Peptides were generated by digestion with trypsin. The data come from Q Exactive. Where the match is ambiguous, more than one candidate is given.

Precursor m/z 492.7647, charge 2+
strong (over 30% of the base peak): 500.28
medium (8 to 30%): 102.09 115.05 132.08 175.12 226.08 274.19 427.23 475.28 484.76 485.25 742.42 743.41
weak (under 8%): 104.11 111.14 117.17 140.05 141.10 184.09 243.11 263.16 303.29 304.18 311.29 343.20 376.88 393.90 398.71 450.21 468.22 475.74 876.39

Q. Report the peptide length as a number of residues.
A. It has 7 residues.

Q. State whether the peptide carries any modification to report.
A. Yes. Modification entry: a diglycine remnant of ubiquitin on K3.

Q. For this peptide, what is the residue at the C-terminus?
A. Arginine (R).

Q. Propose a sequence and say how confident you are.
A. NQK(+114.04)PEVR
Chance of being right: 90%

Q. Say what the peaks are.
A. {"y1": 175.12, "y2": 274.19, "y4": 500.28, "y5": 742.42, "b2": 243.11, "b3": 485.25, "y6-NH3++": 427.23, "b2-NH3": 226.08, "b3-NH3": 468.22}